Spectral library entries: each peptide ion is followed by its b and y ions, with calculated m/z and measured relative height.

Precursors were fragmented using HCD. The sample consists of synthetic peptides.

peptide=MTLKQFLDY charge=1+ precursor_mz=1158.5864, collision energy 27
m_z: 233.10 | intensity: 80 | annotation: b2
m_z: 297.11 | intensity: 50 | annotation: y2
m_z: 346.18 | intensity: 110 | annotation: b3
m_z: 474.27 | intensity: 280 | annotation: b4
m_z: 602.33 | intensity: 1000 | annotation: b5
m_z: 685.32 | intensity: 150 | annotation: y5
m_z: 749.40 | intensity: 760 | annotation: b6
m_z: 813.41 | intensity: 410 | annotation: y6
m_z: 862.49 | intensity: 840 | annotation: b7
m_z: 926.50 | intensity: 140 | annotation: y7
m_z: 977.51 | intensity: 730 | annotation: b8

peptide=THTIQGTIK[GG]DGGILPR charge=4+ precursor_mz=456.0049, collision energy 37
m_z: 136.59 | intensity: 30 | annotation: y2++
m_z: 175.12 | intensity: 530 | annotation: y1
m_z: 193.13 | intensity: 20 | annotation: y3++
m_z: 239.11 | intensity: 620 | annotation: b2
m_z: 272.17 | intensity: 1000 | annotation: y2
m_z: 340.16 | intensity: 380 | annotation: b3
m_z: 385.26 | intensity: 580 | annotation: y3
m_z: 453.25 | intensity: 150 | annotation: b4
m_z: 485.28 | intensity: 70 | annotation: y8++
m_z: 498.34 | intensity: 110 | annotation: y4
m_z: 541.82 | intensity: 30 | annotation: y9++
m_z: 555.36 | intensity: 80 | annotation: y5
m_z: 612.38 | intensity: 400 | annotation: y6
m_z: 638.33 | intensity: 40 | annotation: b6
m_z: 727.41 | intensity: 440 | annotation: y7
m_z: 739.37 | intensity: 30 | annotation: b7
m_z: 852.46 | intensity: 50 | annotation: b8
m_z: 969.55 | intensity: 150 | annotation: y8

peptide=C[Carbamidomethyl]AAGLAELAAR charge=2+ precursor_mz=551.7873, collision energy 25
m_z: 175.12 | intensity: 30 | annotation: y1
m_z: 232.08 | intensity: 580 | annotation: b2
m_z: 246.16 | intensity: 60 | annotation: y2
m_z: 303.11 | intensity: 540 | annotation: b3
m_z: 317.19 | intensity: 90 | annotation: y3
m_z: 360.13 | intensity: 150 | annotation: b4
m_z: 430.28 | intensity: 110 | annotation: y4
m_z: 436.25 | intensity: 20 | annotation: y9++
m_z: 473.22 | intensity: 190 | annotation: b5
m_z: 544.25 | intensity: 70 | annotation: b6
m_z: 559.32 | intensity: 250 | annotation: y5
m_z: 630.36 | intensity: 790 | annotation: y6
m_z: 673.30 | intensity: 30 | annotation: b7
m_z: 743.44 | intensity: 210 | annotation: y7
m_z: 786.38 | intensity: 30 | annotation: b8
m_z: 800.46 | intensity: 780 | annotation: y8
m_z: 857.42 | intensity: 30 | annotation: b9
m_z: 871.50 | intensity: 1000 | annotation: y9
m_z: 942.54 | intensity: 70 | annotation: y10